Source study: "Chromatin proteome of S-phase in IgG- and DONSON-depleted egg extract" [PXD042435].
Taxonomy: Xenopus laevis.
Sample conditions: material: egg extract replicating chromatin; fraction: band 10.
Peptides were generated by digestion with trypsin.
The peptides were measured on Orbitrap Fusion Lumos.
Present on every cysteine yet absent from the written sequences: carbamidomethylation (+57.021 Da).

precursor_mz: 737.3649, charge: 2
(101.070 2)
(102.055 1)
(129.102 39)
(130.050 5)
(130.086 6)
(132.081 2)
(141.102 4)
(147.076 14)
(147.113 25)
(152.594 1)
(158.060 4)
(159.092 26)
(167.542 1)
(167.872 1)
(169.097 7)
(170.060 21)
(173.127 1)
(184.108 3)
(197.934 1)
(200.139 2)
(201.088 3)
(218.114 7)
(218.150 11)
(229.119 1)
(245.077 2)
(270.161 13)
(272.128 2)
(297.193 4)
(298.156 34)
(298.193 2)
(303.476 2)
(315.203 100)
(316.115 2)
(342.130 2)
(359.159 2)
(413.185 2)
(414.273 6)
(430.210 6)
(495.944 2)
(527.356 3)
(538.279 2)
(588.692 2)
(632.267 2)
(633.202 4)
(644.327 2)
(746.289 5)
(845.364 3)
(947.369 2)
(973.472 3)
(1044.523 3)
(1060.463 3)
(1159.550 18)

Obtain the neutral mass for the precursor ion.
In daltons, 1472.715, from (m/z − 1.00728) × 2.

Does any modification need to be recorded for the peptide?
The answer is no.

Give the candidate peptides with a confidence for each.
WKDSDEADLVPAK (0.99)

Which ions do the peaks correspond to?
147.113 -> y1; 218.150 -> y2; 315.203 -> y3; 414.273 -> y4; 527.356 -> y5; 1044.523 -> y10; 1159.550 -> y11; 644.327 -> y12 2+; 430.210 -> b3; 632.267 -> b5; 947.369 -> b8; 1060.463 -> b9; 129.102 -> y1-H2O; 130.086 -> y1-NH3; 200.139 -> y2-H2O; 297.193 -> y3-H2O; 298.156 -> b2-NH3; 413.185 -> b3-NH3; 141.102 -> internal PA-CO; 169.097 -> internal PA; 201.088 -> internal EA; 229.119 -> internal DL; 245.077 -> internal DE; 316.115 -> internal DEA; 102.055 -> imm(E); 159.092 -> imm(W)

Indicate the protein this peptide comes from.
Chromobox 3 L homeolog isoform X1 (cbx3.L, A0A8J0VMP3), residues 140 to 152; the same sequence is also encoded elsewhere (other genes: 3).

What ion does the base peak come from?
m/z 315.203 corresponds to y3, i.e. the last 3 residues (PAK), charge 1+.

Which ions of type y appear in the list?
y1, y2, y3, y4, y5, y10, y11 and y12.